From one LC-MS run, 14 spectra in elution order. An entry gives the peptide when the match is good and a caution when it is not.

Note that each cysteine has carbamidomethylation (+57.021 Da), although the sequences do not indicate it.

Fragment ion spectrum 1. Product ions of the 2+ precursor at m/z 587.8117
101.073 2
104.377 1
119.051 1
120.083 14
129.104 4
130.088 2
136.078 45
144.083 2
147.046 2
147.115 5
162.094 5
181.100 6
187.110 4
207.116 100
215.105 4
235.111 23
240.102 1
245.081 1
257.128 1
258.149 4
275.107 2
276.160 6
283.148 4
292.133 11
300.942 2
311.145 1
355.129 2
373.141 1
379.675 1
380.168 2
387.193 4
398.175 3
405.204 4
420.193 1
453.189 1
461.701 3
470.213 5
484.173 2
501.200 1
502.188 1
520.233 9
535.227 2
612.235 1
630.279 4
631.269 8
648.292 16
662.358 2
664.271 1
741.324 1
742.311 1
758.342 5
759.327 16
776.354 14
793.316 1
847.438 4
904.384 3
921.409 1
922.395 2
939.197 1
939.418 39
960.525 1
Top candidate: DVIGQAQTGTGK (probable)
Formula: C48H83N15O19; Error: +8.4 ppm; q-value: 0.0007; Residues whose order the peaks leave open: D1-V2, G4-Q5, A6-G11
Ions assigned: 147.115 is y1 | 662.358 is y7 | 847.438 is y9 | 960.525 is y10 | 215.105 is b2 | 129.104 is y1-H2O | 130.088 is y1-NH3 | 187.110 is a2 | 101.073 is immonium Q
Likely co-fragmented peptide: SFYQQDEEK (2+, m/z 587.27): 235.111 is b2 | 276.160 is y2 | 398.175 is b3 | 405.204 is y3 | 520.233 is y4 | 648.292 is y5 | 776.354 is y6 | 939.418 is y7

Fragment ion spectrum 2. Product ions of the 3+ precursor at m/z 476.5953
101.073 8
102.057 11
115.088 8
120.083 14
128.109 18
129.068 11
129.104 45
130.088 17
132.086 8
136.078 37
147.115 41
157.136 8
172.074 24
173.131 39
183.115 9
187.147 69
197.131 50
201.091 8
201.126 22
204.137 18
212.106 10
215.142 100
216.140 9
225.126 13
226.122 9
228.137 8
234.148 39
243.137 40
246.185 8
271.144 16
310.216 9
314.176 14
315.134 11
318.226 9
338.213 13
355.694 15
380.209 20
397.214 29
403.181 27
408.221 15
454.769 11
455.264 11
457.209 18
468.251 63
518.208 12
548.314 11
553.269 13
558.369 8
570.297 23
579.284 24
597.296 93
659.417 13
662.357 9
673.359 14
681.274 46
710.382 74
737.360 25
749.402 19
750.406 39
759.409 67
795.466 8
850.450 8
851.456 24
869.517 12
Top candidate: AAAENIVPNTTGAAK (probable)
Formula: C60H102N18O22; Error: +15.7 ppm; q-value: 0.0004; Residues whose order the peaks leave open: A1-N5, T10-A14
Ions assigned: 147.115 is y1 | 548.314 is y6 | 662.357 is y7 | 759.409 is y8 | 380.209 is y8^2 | 457.209 is b5 | 570.297 is b6 | 129.104 is y1-H2O | 130.088 is y1-NH3 | 201.126 is y2-NH3 | 553.269 is b6-NH3 | 115.088 is a2 | 102.057 is immonium E

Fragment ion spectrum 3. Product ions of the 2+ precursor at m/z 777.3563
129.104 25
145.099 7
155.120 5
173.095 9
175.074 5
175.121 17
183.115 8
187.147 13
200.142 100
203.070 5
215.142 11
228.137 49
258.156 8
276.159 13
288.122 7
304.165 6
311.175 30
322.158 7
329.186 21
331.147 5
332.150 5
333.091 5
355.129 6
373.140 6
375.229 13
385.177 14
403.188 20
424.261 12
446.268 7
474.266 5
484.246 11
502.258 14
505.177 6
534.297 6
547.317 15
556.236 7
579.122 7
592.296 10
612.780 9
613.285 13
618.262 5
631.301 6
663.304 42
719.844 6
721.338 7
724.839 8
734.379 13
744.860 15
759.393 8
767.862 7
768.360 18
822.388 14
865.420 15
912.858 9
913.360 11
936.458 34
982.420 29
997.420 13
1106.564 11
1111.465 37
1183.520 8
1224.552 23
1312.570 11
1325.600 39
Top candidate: TADCGIAMAEGSTAAK (probable)
Formula: C61H104N18O25S2; Error: +7.7 ppm; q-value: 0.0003; Residues whose order the peaks leave open: T1-A2, A9-E10, G11-K16
Ions assigned: 534.297 is y6 | 734.379 is y8 | 865.420 is y9 | 936.458 is y10 | 1106.564 is y12 | 173.095 is b2 | 288.122 is b3 | 505.177 is b5 | 618.262 is b6 | 129.104 is y1-H2O | 200.142 is y2-H2O | 145.099 is a2 | 768.360 is precursor-H2O^2

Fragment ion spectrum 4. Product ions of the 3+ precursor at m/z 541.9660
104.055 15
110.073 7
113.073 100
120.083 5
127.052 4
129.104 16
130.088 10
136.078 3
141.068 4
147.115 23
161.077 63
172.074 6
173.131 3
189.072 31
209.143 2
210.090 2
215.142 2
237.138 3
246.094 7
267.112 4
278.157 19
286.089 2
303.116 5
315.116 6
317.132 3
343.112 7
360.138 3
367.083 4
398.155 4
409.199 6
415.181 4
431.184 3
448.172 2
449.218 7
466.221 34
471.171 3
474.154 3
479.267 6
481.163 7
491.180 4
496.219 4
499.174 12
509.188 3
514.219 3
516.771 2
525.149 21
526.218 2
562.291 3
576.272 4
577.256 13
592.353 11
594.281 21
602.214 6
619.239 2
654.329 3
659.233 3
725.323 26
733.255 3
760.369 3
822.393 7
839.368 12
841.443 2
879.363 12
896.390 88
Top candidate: HVIEIPLSDSEKEK (probable)
Formula: C71H118N18O25; Error: +15.1 ppm; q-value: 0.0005; Residues whose order the peaks leave open: H1-V2, I3-E4, P6-L7, S8-E13
Ions assigned: 147.115 is y1 | 822.393 is y7 | 516.771 is y9^2 | 237.138 is b2 | 479.267 is b4 | 592.353 is b5 | 129.104 is y1-H2O | 130.088 is y1-NH3 | 209.143 is a2 | 110.073 is immonium H
Likely co-fragmented peptide: GMGNMQGMMK (2+, m/z 542.73): 189.072 is b2 | 246.094 is b3 | 278.157 is y2 | 360.138 is b4 | 409.199 is y3 | 466.221 is y4 | 491.180 is b5 | 594.281 is y5 | 619.239 is b6 | 725.323 is y6 | 839.368 is y7 | 896.390 is y8

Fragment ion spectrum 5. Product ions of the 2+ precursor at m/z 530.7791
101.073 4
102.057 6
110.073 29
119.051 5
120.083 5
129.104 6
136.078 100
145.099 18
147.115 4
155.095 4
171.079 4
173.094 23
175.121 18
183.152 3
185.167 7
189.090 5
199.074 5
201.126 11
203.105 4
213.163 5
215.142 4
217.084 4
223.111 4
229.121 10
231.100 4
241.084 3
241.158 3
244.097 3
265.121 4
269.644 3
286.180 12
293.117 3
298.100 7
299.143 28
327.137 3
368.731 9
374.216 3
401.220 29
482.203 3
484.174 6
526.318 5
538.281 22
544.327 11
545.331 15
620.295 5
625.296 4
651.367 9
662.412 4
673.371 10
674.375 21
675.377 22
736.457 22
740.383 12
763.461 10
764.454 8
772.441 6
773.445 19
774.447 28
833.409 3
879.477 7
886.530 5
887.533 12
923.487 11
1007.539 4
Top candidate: HCTGILFGR (probable)
Formula: C46H73N15O12S; Error: +14.4 ppm; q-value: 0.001; Residues whose order the peaks leave open: T3-G8
Ions assigned: 175.121 is y1 | 763.461 is y7 | 923.487 is y8 | 298.100 is b2 | 110.073 is immonium H | 120.083 is immonium F

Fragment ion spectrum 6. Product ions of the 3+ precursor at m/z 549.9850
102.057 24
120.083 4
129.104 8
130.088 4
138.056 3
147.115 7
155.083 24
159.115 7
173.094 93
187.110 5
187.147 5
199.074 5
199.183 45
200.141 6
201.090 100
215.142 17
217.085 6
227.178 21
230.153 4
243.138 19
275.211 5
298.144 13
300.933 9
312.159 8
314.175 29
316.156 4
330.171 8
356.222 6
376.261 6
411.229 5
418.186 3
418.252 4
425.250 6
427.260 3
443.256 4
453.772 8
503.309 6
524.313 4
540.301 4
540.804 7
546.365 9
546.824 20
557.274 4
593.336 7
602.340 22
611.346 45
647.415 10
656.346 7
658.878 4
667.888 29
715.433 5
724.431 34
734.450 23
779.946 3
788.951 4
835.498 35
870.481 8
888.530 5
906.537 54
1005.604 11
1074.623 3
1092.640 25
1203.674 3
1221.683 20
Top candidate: AELIESVATSTGLTKK (confident)
Formula: C71H126N18O26; Error: +14.6 ppm; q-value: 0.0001; Residues whose order the peaks leave open: G12-L13
Ions assigned: 147.115 is y1 | 275.211 is y2 | 376.261 is y3 | 546.365 is y5 | 647.415 is y6 | 734.450 is y7 | 835.498 is y8 | 418.252 is y8^2 | 906.537 is y9 | 453.772 is y9^2 | 1005.604 is y10 | 503.309 is y10^2 | 1092.640 is y11 | 546.824 is y11^2 | 1221.683 is y12 | 611.346 is y12^2 | 667.888 is y13^2 | 724.431 is y14^2 | 788.951 is y15^2 | 201.090 is b2 | 314.175 is b3 | 427.260 is b4 | 129.104 is y1-H2O | 130.088 is y1-NH3 | 888.530 is y9-H2O | 1074.623 is y11-H2O | 1203.674 is y12-H2O | 602.340 is y12-H2O^2 | 658.878 is y13-H2O^2 | 779.946 is y15-H2O^2 | 173.094 is a2 | 159.115 is internal SV-CO | 187.110 is internal SV | 187.147 is internal LT-CO | 199.074 is internal ES-H2O | 199.183 is internal LI-CO | 215.142 is internal LT | 217.085 is internal ES | 227.178 is internal LI | 230.153 is internal TK | 243.138 is internal EL | 298.144 is internal ESV-H2O | 312.159 is internal IES-H2O | 316.156 is internal ESV | 330.171 is internal IES | 356.222 is internal ELI | 443.256 is internal LIES | 102.057 is immonium E

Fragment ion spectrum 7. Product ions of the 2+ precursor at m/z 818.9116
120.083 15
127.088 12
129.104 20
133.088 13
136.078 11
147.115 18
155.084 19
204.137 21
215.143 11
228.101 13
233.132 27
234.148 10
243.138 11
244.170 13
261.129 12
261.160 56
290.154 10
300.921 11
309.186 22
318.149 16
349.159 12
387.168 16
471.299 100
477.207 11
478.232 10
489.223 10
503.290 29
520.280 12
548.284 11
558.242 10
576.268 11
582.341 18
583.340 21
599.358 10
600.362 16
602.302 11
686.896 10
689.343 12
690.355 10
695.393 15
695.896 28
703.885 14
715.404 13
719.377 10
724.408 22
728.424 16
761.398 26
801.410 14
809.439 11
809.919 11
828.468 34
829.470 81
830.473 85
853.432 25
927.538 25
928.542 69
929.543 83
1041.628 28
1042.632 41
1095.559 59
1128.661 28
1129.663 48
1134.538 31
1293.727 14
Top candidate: DDRPFEVFQPTASK (probable)
Formula: C73H109N19O24; Error: +11.8 ppm; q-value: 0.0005; Residues whose order the peaks leave open: P4-Q9, P10-A12
Ions assigned: 147.115 is y1 | 234.148 is y2 | 503.290 is y5 | 703.885 is y12^2 | 761.398 is y13^2 | 387.168 is b3 | 1134.538 is b9 | 129.104 is y1-H2O | 120.083 is immonium F

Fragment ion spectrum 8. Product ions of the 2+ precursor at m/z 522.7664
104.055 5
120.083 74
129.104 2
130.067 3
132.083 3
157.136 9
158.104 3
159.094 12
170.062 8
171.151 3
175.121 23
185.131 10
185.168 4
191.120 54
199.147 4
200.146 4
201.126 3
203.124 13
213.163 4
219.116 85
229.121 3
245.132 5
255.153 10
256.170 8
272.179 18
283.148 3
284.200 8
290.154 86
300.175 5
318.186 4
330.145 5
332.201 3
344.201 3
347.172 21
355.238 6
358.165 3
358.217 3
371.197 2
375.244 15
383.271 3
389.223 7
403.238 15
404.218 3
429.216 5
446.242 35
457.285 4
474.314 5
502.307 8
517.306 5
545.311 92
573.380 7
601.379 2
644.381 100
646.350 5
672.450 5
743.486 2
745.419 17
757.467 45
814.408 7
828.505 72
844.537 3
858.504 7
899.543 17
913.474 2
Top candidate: MVDIEFYK (probable)
Formula: C49H73N9O14S; Error: +17.7 ppm; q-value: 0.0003; Residues whose order the peaks leave open: D3-K8
Ions assigned: 814.408 is y6 | 913.474 is y7 | 203.124 is a2 | 104.055 is immonium M | 120.083 is immonium F

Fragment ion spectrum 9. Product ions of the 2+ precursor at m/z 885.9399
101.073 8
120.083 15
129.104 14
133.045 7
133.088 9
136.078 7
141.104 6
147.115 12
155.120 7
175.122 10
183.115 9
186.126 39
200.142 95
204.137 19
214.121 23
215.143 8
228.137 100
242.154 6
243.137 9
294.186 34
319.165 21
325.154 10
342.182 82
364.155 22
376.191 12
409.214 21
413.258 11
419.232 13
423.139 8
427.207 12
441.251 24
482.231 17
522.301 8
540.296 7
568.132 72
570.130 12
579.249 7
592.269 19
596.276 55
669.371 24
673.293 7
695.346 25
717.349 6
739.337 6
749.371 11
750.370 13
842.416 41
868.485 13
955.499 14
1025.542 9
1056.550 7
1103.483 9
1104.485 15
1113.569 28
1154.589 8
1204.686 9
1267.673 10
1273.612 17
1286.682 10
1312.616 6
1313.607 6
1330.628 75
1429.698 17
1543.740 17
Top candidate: NINVGCGTIFVNYDGK (confident)
Formula: C77H119N21O25S; Error: +13.9 ppm; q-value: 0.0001; Residues whose order the peaks leave open: N1-I2
Ions assigned: 147.115 is y1 | 204.137 is y2 | 319.165 is y3 | 482.231 is y4 | 596.276 is y5 | 695.346 is y6 | 842.416 is y7 | 955.499 is y8 | 1056.550 is y9 | 1113.569 is y10 | 1273.612 is y11 | 1330.628 is y12 | 1429.698 is y13 | 1543.740 is y14 | 228.137 is b2 | 342.182 is b3 | 441.251 is b4 | 129.104 is y1-H2O | 186.126 is y2-H2O | 579.249 is y5-NH3 | 1312.616 is y12-H2O | 1313.607 is y12-NH3 | 325.154 is b3-NH3 | 200.142 is a2 | 413.258 is a4 | 214.121 is internal NV | 215.143 is internal TI | 419.232 is internal GTIF | 120.083 is immonium F | 133.045 is immonium C(cam) | 136.078 is immonium Y

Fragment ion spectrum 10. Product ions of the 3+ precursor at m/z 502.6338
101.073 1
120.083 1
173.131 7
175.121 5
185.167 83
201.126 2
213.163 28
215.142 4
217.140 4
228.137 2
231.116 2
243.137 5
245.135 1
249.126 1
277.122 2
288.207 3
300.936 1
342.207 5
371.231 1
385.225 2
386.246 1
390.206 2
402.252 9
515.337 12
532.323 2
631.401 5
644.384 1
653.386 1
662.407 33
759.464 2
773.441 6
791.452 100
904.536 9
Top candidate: SLEIGALHVSIPAAK (possible)
Ions assigned: 386.246 is y4 | 532.323 is y11^2 | 653.386 is y13^2 | 201.126 is b2 | 644.384 is y13-H2O^2 | 173.131 is a2

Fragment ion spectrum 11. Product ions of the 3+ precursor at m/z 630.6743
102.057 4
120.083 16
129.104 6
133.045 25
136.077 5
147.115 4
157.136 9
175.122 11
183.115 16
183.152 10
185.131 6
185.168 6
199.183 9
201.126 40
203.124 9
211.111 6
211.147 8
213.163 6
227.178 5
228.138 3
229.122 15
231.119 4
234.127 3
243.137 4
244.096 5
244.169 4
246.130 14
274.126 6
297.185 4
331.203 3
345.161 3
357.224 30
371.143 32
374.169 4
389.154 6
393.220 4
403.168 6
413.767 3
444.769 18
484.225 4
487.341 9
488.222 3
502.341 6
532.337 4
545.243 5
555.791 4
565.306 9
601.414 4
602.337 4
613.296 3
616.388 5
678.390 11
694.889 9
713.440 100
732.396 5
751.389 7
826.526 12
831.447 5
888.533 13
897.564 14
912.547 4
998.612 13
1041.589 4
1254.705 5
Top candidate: EVCIENFTAIPEAIKR (confident)
Formula: C83H136N22O26S; Error: +15.5 ppm; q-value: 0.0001; Residues whose order the peaks leave open: E1-V2, E5-F7, A13-K15
Ions assigned: 175.122 is y1 | 487.341 is y4 | 616.388 is y5 | 713.440 is y6 | 357.224 is y6^2 | 826.526 is y7 | 413.767 is y7^2 | 897.564 is y8 | 998.612 is y9 | 694.889 is y12^2 | 831.447 is y14^2 | 229.122 is b2 | 389.154 is b3 | 211.111 is b2-H2O | 371.143 is b3-H2O | 484.225 is b4-H2O | 102.057 is a1 | 201.126 is a2 | 157.136 is internal AI-CO | 183.152 is internal IP-CO | 185.131 is internal AI | 211.147 is internal IP | 243.137 is internal IE | 244.096 is internal EN | 246.130 is internal CI-CO | 274.126 is internal CI | 403.168 is internal CIE | 120.083 is immonium F | 133.045 is immonium C(cam)

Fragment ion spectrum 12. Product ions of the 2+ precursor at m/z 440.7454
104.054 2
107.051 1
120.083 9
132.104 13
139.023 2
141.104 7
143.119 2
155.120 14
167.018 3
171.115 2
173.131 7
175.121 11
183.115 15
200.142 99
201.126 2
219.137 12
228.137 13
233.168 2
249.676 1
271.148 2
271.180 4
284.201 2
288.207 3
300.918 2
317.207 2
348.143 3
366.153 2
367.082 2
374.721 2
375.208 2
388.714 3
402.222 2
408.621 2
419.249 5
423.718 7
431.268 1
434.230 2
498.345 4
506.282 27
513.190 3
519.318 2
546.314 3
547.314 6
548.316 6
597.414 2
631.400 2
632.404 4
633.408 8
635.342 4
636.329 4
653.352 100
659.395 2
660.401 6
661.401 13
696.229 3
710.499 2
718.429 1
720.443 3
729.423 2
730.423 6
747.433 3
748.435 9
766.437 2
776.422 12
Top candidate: NIFSMIR (confident)
Formula: C39H65N11O10S; Error: +14.3 ppm; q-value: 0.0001; Residues whose order the peaks leave open: none
Ions assigned: 175.121 is y1 | 288.207 is y2 | 419.249 is y3 | 506.282 is y4 | 653.352 is y5 | 766.437 is y6 | 228.137 is b2 | 375.208 is b3 | 271.180 is y2-NH3 | 402.222 is y3-NH3 | 635.342 is y5-H2O | 636.329 is y5-NH3 | 748.435 is y6-H2O | 374.721 is y6-H2O^2 | 200.142 is a2 | 348.143 is internal FSM-H2O | 366.153 is internal FSM | 104.054 is immonium M | 120.083 is immonium F

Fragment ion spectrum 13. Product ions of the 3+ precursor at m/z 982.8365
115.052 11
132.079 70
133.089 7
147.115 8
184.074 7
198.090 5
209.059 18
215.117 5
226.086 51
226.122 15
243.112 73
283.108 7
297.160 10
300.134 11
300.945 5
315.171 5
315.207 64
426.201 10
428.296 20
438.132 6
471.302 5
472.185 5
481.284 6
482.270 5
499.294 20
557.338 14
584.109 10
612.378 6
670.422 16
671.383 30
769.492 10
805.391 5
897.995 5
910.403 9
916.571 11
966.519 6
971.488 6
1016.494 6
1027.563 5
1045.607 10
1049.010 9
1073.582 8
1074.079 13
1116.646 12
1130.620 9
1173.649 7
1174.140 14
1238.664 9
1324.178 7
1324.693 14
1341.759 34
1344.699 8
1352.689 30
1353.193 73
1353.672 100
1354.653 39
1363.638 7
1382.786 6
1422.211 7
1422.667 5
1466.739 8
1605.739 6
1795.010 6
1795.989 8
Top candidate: NQGGDESIVDHPENLPQAEFVIELPAK (confident)
Formula: C129H200N34O45; Error: +15.9 ppm; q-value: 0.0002; Residues whose order the peaks leave open: N1-Q2, G4-D5, E6-I8, V9-D10, P12-L15, P16-Q17, P25-A26
Ions assigned: 147.115 is y1 | 315.207 is y3 | 428.296 is y4 | 557.338 is y5 | 670.422 is y6 | 769.492 is y7 | 916.571 is y8 | 1045.607 is y9 | 1116.646 is y10 | 1341.759 is y12 | 671.383 is y12^2 | 897.995 is y16^2 | 966.519 is y17^2 | 1073.582 is y19^2 | 1324.178 is y24^2 | 1352.689 is y25^2 | 243.112 is b2 | 300.134 is b3 | 472.185 is b5 | 1605.739 is b15 | 226.086 is b2-NH3 | 283.108 is b3-NH3 | 215.117 is a2 | 115.052 is internal GG | 226.122 is internal PQ | 297.160 is internal PQA | 426.201 is internal PQAE | 1074.079 is y19^2 M+1 | 1353.193 is y25^2 M+1

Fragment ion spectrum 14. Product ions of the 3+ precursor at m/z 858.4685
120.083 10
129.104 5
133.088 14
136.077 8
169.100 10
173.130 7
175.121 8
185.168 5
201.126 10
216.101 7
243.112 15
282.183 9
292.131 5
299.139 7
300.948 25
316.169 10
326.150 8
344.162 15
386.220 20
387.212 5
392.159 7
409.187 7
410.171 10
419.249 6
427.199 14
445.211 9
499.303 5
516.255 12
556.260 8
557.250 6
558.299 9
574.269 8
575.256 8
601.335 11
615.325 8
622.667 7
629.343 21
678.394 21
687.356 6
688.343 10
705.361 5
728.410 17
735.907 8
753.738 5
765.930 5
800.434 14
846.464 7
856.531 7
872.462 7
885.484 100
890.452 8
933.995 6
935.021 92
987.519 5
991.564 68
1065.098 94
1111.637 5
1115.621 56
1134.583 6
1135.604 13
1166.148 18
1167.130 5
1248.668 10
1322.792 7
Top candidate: AGNTTFIVGIEDERVDEVLNLIR (confident)
Formula: C112H185N31O38; Error: +13.2 ppm; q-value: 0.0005; Residues whose order the peaks leave open: A1-N3, G9-I10, E13-D16, E17-I22
Ions assigned: 175.121 is y1 | 856.531 is y7 | 678.394 is y11^2 | 735.907 is y12^2 | 800.434 is y13^2 | 885.484 is y15^2 | 935.021 is y16^2 | 991.564 is y17^2 | 1065.098 is y18^2 | 1115.621 is y19^2 | 1166.148 is y20^2 | 243.112 is b3 | 344.162 is b4 | 445.211 is b5 | 705.361 is b7 | 326.150 is b4-H2O | 427.199 is b5-H2O | 574.269 is b6-H2O | 575.256 is b6-NH3 | 687.356 is b7-H2O | 688.343 is b7-NH3 | 1134.583 is b21-H2O^2 | 216.101 is internal NT | 120.083 is immonium F

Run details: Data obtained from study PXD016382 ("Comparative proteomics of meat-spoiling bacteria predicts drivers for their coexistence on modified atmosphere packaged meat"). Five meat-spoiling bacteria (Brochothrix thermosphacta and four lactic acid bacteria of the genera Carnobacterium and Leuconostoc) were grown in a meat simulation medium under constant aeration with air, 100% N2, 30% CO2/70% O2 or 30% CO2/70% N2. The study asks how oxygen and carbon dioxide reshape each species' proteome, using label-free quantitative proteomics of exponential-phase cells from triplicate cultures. The peptides result from digestion with trypsin. Recorded with HCD fragmentation (instrument: Q Exactive HF-X).